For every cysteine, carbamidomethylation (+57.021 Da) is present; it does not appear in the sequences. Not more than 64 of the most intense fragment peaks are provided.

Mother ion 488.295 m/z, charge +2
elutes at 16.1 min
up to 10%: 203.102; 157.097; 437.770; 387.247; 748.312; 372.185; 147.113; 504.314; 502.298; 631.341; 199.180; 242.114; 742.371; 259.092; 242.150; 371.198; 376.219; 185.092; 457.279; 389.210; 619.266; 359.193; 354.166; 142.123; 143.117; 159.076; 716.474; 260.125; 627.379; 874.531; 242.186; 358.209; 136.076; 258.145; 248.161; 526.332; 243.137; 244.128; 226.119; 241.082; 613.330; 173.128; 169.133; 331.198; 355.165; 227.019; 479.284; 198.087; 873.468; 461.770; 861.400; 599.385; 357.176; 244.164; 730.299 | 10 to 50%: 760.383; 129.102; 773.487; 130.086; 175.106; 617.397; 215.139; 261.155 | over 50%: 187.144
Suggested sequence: TTGVLKQTK
ID confidence: 99%
Modified residues: none | Elemental formula: C42H78N12O14 | Intensity explained: 37% | Bond coverage: 8 of 8 | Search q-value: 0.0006 | Protein's organism: Homo sapiens | Cleavage: one end was not made by the enzyme | Order not fixed by the main ion series: none
Fragment matches:
y1-H2O: 129.102
y7: 773.487
y1-NH3: 130.086
a2: 175.106
y5: 617.397
b2: 203.102
y8 2+: 437.770
y7 2+: 387.247
y1: 147.113
y4: 504.314
b3-H2O: 242.114
y3: 376.219
b2-H2O: 185.092
b4: 359.193
y6: 716.474
b3: 260.125
y8: 874.531
y3-H2O: 358.209
internal TGV: 258.145
y2: 248.161
a4: 331.198
p-H2O 2+: 479.284
y5-H2O: 599.385

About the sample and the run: The sample comes from Homo sapiens. The proteins were cleaved with trypsin. MS/MS on Orbitrap Exploris 480, fragmentation by HCD.